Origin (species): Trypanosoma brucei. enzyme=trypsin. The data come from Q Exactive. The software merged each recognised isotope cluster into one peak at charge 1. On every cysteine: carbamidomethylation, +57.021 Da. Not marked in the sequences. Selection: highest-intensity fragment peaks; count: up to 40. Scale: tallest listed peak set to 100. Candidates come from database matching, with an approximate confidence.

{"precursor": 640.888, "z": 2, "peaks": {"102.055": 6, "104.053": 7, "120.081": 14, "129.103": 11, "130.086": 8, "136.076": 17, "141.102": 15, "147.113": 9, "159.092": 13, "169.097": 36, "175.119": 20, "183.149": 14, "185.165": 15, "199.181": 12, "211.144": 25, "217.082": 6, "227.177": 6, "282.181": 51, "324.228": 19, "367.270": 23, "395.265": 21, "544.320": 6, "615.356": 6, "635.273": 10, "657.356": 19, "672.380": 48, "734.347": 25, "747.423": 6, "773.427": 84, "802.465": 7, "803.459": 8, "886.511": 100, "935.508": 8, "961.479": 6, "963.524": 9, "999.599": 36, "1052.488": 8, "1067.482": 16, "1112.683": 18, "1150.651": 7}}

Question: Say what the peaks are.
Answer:
mz,ion
886.511,y9
773.427,y8
282.181,b3
672.380,y7
999.599,y10
169.097,b2
211.144,internal PL
367.270,a4
395.265,b4
175.119,y1
324.228,internal PLI
1112.683,y11
141.102,a2
183.149,internal PL-CO
199.181,internal LI-CO
227.177,internal LI
544.320,y5
615.356,y6

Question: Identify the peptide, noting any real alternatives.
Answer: APLILTGAAALNR
Estimated confidence: 99%